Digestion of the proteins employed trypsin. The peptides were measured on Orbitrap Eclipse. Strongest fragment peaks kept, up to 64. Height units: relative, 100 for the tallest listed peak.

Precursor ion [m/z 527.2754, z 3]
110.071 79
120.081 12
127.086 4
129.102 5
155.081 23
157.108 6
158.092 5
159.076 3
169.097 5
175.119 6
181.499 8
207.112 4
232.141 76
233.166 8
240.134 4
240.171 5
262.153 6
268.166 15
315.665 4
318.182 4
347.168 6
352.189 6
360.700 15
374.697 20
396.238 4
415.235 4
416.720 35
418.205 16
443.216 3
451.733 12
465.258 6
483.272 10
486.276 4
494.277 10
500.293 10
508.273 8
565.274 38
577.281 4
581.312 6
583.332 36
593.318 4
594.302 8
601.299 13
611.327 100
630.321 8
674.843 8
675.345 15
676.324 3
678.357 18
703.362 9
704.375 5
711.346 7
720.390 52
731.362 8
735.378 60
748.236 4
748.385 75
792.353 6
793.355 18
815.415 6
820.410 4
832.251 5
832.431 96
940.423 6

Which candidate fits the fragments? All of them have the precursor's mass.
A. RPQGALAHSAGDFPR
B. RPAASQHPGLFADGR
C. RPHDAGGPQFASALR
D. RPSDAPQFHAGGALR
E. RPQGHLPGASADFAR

Option: B; peptide: RPAASQHPGLFADGR. Matched b and y ions: 2 for A, 17 for B, 3 for C, 2 for D and 3 for E.

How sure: near certain, 99%
Assigned peaks: 110.071 imm(H), 120.081 imm(F), 127.086 internal-PG-CO, 155.081 internal-PG, 157.108 y1-H2O, 158.092 y1-NH3, 159.076 internal-AS, 169.097 internal-PA, 175.119 y1, 232.141 y2, 240.134 internal-PAA, 268.166 internal-PGL, 318.182 internal-GLF, 347.168 y3, 374.697 b7++, 396.238 b4, 415.235 internal-PGLF, 416.720 y8++, 418.205 y4, 443.216 b9-NH3++, 451.733 b9++, 465.258 b5-H2O, 483.272 b5, 508.273 b10++, 565.274 y5, 583.332 a6, 593.318 b6-H2O, 594.302 b6-NH3, 601.299 internal-PGLFAD, 611.327 b6, 674.843 b13++, 678.357 y6, 720.390 a7, 731.362 b7-NH3, 735.378 y7, 748.385 b7, 832.431 y8